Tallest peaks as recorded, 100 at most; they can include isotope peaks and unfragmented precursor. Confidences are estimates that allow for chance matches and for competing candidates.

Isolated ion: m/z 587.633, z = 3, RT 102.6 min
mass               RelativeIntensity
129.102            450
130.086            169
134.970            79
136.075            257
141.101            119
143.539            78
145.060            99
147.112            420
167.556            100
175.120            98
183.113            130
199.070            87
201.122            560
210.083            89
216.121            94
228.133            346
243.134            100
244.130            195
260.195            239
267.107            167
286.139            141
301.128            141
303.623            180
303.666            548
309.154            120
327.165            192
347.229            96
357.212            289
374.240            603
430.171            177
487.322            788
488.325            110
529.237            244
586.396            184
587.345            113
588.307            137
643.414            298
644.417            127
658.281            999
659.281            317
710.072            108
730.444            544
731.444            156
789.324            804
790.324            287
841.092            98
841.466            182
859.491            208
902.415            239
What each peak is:
y1 +K	147.11
y2 +L	260.20
y3 +N	374.24
y4 +I	487.32
y6 +GV	643.41
y7 +S	730.44
y8 +E	859.49
b4	529.24
b5 +E	658.28
b6 +M	789.32
b7 +I	902.42
y1-H2O	129.10
y1-NH3	130.09
y3-NH3	357.21
y8-H2O	841.47
a2	201.12
internal SG	145.06
internal IN	228.13
internal IE	243.13
internal SGV	244.13
internal HE	267.11
internal YH	301.13
internal YHE	430.17
imm. Y	136.08
y4 iso1	488.33
y6 iso1	644.42
b5 iso1	659.28
y7 iso1	731.44
b6 iso1	790.32
Top candidate: DLYHEMIESGVINLK
P(correct): 99%
Chemical formula: C78H125N19O25S; Theoretical neutral mass: 1759.8815 Da; Intensity explained: 77%; Cleavages seen: 10 of 14; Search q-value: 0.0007; Protein: ATP synthase F(1) complex subunit beta, mitochondrial (ATP5F1B, P06576); Observed mass: 1759.877 Da; Order not fixed by the main ion series: D1-H4, G10-V11

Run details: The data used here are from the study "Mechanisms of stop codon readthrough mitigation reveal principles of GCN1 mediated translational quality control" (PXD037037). Species in the dataset: Caenorhabditis elegans and Homo sapiens. Digestion enzyme: trypsin. Peptides were fragmented with HCD and the spectra were recorded on Q Exactive HF.